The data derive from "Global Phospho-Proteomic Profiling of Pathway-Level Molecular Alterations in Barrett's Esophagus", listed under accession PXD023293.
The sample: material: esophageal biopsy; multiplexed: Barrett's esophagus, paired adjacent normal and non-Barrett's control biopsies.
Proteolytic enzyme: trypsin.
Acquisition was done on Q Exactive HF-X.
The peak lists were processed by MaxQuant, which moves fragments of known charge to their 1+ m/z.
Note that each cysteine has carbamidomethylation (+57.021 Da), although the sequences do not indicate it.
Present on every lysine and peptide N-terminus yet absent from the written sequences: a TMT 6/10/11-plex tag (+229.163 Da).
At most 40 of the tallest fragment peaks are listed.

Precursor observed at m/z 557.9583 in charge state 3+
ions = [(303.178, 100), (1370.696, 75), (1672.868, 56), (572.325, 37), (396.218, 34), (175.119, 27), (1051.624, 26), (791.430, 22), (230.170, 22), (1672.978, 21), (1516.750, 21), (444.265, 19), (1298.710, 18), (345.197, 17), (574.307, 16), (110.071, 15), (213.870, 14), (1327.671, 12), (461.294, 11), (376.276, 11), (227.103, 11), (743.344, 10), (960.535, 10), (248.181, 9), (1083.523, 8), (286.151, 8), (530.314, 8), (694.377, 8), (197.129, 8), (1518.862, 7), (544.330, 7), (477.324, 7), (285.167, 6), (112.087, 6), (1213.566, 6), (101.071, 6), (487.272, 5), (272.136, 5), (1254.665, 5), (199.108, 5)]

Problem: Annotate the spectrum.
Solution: y1 = 175.119; y2 = 303.178; y4 = 574.307; y12 = 1327.671; b1 = 345.197; b2 = 444.265; b3 = 572.325; b10 = 1254.665; y2-H2O = 285.167; y2-NH3 = 286.151; y6-NH3 = 743.344; y10-NH3 = 1083.523; a3 = 544.330; imm(Q) = 101.071; imm(R-NH3) = 112.087; cleaved tag = 230.170

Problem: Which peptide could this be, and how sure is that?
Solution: DVQPGSVADRDQR
Estimated probability: 0.99

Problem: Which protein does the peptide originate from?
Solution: InaD-like protein (PATJ, Q8NI35), residues 166 to 178.

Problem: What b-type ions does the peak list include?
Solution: b1, b2, b3 and b10.

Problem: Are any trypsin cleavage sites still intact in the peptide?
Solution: Uncut after R10; total 1.

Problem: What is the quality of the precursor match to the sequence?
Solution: Theoretical m/z = 557.9586, thus error = -0.5 ppm.